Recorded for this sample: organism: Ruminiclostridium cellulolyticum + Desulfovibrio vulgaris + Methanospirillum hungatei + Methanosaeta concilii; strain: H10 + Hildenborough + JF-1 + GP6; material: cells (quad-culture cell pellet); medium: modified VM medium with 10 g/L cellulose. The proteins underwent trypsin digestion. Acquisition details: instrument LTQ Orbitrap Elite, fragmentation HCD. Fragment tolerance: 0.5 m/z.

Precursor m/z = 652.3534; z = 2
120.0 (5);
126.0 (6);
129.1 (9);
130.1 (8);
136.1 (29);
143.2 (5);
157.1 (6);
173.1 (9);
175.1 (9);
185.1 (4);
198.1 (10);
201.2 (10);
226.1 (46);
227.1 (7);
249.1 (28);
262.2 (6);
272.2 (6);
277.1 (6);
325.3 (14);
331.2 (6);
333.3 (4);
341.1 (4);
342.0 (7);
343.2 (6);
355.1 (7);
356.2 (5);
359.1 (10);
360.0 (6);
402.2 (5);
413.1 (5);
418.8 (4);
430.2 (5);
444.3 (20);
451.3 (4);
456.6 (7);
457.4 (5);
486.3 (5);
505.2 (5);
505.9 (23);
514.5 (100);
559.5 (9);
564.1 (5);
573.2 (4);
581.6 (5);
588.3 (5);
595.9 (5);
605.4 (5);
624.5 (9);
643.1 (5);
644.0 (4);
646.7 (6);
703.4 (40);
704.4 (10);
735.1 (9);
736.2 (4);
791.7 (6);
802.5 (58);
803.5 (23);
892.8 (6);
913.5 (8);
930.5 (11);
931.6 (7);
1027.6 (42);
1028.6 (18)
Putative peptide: YLPQVGSDLGVR
Probability: 99%
Other contenders: none found
Chemical formula: C58H94N16O18
Theoretical neutral mass: 1302.6932 Da
Share of listed intensity explained: 52%
Backbone bonds with an ion: 8 of 11
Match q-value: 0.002
Source protein: Glycosyltransferase (DVU_1891, Q72AU9)
Residues: 87-98
Taxon: Nitratidesulfovibrio vulgaris
Explained peaks: y1-H2O 157.1 | y1 175.1 | a2 249.1 | b2 277.1 | y3 331.2 | y4 444.3 | y10 2+ 514.5 | y5 559.5 | y7 703.4 | y7 M+1 704.4 | y8 802.5 | y8 M+1 803.5 | y9-NH3 913.5 | y9 930.5 | y9 M+1 931.6 | y10 1027.6 | y10 M+1 1028.6